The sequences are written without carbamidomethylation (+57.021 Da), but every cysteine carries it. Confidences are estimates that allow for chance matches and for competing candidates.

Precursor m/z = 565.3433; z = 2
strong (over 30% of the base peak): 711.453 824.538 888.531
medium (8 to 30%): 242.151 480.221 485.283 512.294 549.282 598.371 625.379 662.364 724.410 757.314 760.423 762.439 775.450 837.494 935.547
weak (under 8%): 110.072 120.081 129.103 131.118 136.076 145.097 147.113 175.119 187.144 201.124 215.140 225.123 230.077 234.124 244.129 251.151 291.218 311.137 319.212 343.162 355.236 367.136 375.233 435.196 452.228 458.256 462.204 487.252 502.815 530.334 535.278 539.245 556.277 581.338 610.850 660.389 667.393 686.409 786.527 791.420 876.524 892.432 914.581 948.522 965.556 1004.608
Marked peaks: 824.54 is y7-CH4SO | 711.45 is y6-CH4SO | 888.53 is y7 | 775.45 is y6 | 662.36 is y5 | 598.37 is y5-CH4SO | 242.15 is b2 | 549.28 is y4 | 485.28 is y4-CH4SO | 175.12 is y1 | 355.24 is b3 | 225.12 is b2-NH3
Proposed peptide: LQILLLM(ox)NR
Posterior probability: 99%
Runners-up: none found
Monoisotopic mass: 1128.6689 Da
Intensity explained: 52%
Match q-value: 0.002
Neutral mass: 1128.672 Da

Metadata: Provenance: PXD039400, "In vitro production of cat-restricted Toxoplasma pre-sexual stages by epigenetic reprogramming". Species listed for the study: Homo sapiens and Toxoplasma gondii RH. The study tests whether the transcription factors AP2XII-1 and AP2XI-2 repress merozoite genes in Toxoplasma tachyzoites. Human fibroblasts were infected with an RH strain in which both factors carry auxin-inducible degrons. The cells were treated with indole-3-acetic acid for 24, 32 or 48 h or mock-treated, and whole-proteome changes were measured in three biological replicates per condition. Conditions of this sample: strain: RH AP2XII-1 mAID / AP2XI-2 mAID; material: infected human foreskin fibroblast cells; genotype: AP2XII-1 and AP2XI-2 conditional double knockdown (auxin-inducible degron); treatment: indole-3-acetic acid (AP2 depletion); time: 48 h; medium: DMEM with 10% fetal bovine serum. Protease for the digest: trypsin. The experiment used Q Exactive HF as its mass spectrometer.